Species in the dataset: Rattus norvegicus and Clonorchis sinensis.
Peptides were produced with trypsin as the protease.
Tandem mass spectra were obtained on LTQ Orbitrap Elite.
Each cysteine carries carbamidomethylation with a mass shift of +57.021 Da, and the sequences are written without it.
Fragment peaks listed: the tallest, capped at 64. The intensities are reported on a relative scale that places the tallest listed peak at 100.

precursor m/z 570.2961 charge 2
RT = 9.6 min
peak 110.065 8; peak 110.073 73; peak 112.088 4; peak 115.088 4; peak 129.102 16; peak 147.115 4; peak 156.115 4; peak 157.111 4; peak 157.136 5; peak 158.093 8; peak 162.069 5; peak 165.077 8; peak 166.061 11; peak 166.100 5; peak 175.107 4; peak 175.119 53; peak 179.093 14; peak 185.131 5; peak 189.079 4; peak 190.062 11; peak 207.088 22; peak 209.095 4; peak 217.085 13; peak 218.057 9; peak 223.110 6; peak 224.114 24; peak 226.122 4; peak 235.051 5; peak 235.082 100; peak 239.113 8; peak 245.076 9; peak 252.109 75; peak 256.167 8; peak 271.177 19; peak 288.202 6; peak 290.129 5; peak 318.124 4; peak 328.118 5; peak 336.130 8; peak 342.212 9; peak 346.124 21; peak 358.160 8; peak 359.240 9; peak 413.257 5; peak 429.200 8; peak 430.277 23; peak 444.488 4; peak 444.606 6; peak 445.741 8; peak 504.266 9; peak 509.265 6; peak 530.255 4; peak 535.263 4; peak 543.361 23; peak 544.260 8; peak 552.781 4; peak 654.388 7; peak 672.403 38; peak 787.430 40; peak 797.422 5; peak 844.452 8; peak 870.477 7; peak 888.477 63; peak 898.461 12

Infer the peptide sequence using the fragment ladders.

In neutral form, the 2+ precursor at m/z 570.2961 has a mass of 1138.578 Da.

The y ions, taken from the C-terminus, build up from water plus a proton (19.018):
y1 175.119: +156.101 = R
y2 288.202: +113.083 = L/I
y3 359.240: +71.038 = A
y4 430.277: +71.037 = A
y5 543.361: +113.084 = L/I
y6 672.403: +129.042 = E
y7 787.430: +115.027 = D
y8 888.477: +101.047 = T
From the last y ion up to MH+: 251.11 = a gap that fits H + N (order open)

These steps get as far as [251.11 Da]TDELAALR, leaving the gaps open. Each L may be isoleucine.

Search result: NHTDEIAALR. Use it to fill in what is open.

- NH: calculated 251.102, observed 251.11
The whole peptide comes to 1138.573 Da, against 1138.578 measured.

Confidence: very high, 99%
Peak assignments: 110.073 [imm. H] | 112.088 [imm. R-NH3] | 158.093 [y1-NH3] | 175.119 [y1] | 224.114 [a2] | 235.082 [b2-NH3] | 239.113 [internal HT] | 245.076 [internal DE] | 252.109 [b2] | 256.167 [internal IAA] | 271.177 [y2-NH3] | 288.202 [y2] | 336.130 [b3-NH3] | 342.212 [y3-NH3] | 346.124 [internal TDE] | 358.160 [internal DEI] | 359.240 [y3] | 429.200 [internal DEIA] | 430.277 [y4] | 504.266 [y9-H2O^2] | 543.361 [y5] | 654.388 [y6-H2O] | 672.403 [y6] | 787.430 [y7] | 888.477 [y8]